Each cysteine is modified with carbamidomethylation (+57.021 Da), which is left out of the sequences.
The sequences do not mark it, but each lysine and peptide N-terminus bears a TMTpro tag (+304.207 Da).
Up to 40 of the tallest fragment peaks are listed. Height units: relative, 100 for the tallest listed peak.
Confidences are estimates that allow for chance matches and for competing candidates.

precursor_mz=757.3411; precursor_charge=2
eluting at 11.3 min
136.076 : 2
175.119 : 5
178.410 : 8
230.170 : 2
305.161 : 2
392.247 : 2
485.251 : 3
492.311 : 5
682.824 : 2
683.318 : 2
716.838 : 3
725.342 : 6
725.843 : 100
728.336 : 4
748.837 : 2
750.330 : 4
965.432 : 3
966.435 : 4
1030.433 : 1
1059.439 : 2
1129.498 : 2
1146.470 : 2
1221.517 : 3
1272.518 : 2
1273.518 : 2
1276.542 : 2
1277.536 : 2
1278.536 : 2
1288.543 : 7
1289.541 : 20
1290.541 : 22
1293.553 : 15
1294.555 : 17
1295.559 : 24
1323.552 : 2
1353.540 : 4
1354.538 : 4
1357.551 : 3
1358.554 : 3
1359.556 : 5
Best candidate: SGCSM(+15.99)GEYFR 0.50
Peak labels: 136.076 -> imm. Y, 175.119 -> y_1, 305.161 -> y_2-17, 392.247 -> b_1, 485.251 -> y_3, 725.342 -> p-64^2, 748.837 -> p-17^2, 965.432 -> b_7-64

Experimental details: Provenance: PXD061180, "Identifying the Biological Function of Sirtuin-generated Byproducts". Sample species: Homo sapiens. The protease used was trypsin. Acquisition: HCD on Orbitrap Fusion Lumos.